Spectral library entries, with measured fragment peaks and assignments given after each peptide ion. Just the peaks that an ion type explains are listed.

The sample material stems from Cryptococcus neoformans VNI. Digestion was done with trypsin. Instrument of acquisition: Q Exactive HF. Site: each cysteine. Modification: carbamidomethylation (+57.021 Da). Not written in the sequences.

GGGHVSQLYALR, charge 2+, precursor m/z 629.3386
1. m/z 72.081 I 14 (V immonium)
2. m/z 86.097 I 22 (L/I immonium)
3. m/z 101.071 I 9 (Q immonium)
4. m/z 110.071 I 16 (H immonium)
5. m/z 136.076 I 3 (Y immonium)
6. m/z 175.119 I 35 (y1+)
7. m/z 195.088 I 4 (int(GH))
8. m/z 216.099 I 5 (int(SQ))
9. m/z 237.135 I 11 (int(HV))
10. m/z 271.176 I 3 (y2-NH3+)
11. m/z 281.136 I 37 (a4+)
12. m/z 288.203 I 8 (y2+)
13. m/z 309.130 I 81 (b4+)
14. m/z 359.240 I 25 (y3+)
15. m/z 380.204 I 52 (a5+)
16. m/z 408.199 I 100 (b5+)
17. m/z 467.238 I 3 (a6+)
18. m/z 477.221 I 4 (b6-H2O+)
19. m/z 495.228 I 14 (b6+)
20. m/z 522.305 I 18 (y4+)
21. m/z 543.807 I 15 (y9++)
22. m/z 572.319 I 6 (y10++)
23. m/z 620.333 I 7 (prec-H2O++)
24. m/z 623.290 I 5 (b7+)
25. m/z 635.387 I 12 (y5+)
26. m/z 736.372 I 7 (b8+)
27. m/z 763.447 I 8 (y6+)
28. m/z 850.477 I 30 (y7+)
29. m/z 949.548 I 5 (y8+)
Match confidence: 99%

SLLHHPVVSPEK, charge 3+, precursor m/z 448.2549
1. m/z 70.066 I 27 (P immonium)
2. m/z 72.082 I 20 (V immonium)
3. m/z 74.061 I 8 (y1++)
4. m/z 84.082 I 14 (K-NH3 immonium)
5. m/z 86.097 I 45 (L/I immonium)
6. m/z 102.056 I 6 (E immonium)
7. m/z 110.072 I 12 (H immonium)
8. m/z 129.103 I 18 (y1-H2O+)
9. m/z 130.087 I 12 (y1-NH3+)
10. m/z 147.113 I 16 (y1+)
11. m/z 173.129 I 100 (a2+)
12. m/z 201.123 I 24 (b2+)
13. m/z 373.209 I 12 (y3+)
14. m/z 388.209 I 11 (int(LHH))
15. m/z 515.278 I 9 (y9++)
16. m/z 559.308 I 7 (y5+)
17. m/z 588.325 I 12 (b5+)
Match confidence: 99%